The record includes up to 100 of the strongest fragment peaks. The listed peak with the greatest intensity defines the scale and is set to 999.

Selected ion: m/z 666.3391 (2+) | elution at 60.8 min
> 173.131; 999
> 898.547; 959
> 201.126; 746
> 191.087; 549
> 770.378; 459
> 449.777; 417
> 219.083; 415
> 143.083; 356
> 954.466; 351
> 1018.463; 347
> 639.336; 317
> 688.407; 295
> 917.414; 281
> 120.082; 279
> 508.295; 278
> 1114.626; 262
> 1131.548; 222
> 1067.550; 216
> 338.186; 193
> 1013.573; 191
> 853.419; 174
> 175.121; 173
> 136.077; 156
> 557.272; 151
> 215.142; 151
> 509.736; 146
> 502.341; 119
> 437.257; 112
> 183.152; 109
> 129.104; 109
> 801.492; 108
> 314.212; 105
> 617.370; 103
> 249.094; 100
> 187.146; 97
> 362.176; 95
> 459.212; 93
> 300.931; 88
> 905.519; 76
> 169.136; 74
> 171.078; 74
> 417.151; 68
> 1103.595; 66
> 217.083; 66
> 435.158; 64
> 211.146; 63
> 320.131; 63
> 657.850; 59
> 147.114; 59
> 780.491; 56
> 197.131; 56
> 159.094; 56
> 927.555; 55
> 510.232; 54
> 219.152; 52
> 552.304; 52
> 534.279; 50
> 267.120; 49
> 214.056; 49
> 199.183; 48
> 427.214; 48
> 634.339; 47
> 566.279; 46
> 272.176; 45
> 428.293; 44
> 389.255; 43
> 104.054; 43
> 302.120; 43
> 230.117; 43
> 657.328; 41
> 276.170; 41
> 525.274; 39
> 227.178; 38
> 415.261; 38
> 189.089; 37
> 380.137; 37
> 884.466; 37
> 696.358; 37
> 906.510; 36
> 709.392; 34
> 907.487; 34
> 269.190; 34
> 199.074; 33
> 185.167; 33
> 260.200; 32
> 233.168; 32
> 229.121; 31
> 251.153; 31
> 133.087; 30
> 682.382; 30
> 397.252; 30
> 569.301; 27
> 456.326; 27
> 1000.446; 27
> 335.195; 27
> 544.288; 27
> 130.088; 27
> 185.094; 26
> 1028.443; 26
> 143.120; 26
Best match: SILTM[+15.9949]MMAVYR (99%)
Modified residues: oxidation on M5 | Elemental formula: C57H98N14O16S3 | Matched intensity: 46% | Backbone bonds with an ion: 9 of 10 | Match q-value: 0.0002 | Observed mass: 1330.664 Da
Fragment assignments:
mz,ion
175.121,y1
338.186,y2
437.257,y3
508.295,y4
639.336,y5
770.378,y6
917.414,y7
459.212,y7++
1018.463,y8
509.736,y8++
1131.548,y9
566.279,y9++
201.126,b2
314.212,b3
415.261,b4
853.419,y7-CH4SO
427.214,y7-CH4SO++
954.466,y8-CH4SO
1000.446,y8-H2O
1067.550,y9-CH4SO
534.279,y9-CH4SO++
557.272,y9-H2O++
397.252,b4-H2O
544.288,b5-H2O
173.131,a2
634.339,precursor-CH4SO++
657.328,precursor-H2O++
362.176,int LTM[+15.9949]
380.137,int TM[+15.9949]M
104.054,imm M
136.077,imm Y
Likely interfering peptide: SMTDPIADLLTR [z=2] - b2 219.083, y2 276.170, b3 320.131, y3 389.255, b4 435.158, y4 502.341, y5 617.370, y6 688.407, y7 801.492, y8 898.547, y9 1013.573, y10 1114.626

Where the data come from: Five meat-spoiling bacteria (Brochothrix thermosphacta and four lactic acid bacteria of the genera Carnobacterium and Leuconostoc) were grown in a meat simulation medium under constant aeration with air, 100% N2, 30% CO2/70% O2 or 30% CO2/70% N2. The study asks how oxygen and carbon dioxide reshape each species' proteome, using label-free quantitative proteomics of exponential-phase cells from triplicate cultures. Sample details: material: bacterial cells; medium: meat simulation medium; time: exponential growth phase. Protein cleavage by trypsin. For these measurements the instrument was Q Exactive HF-X and fragmentation was done by HCD.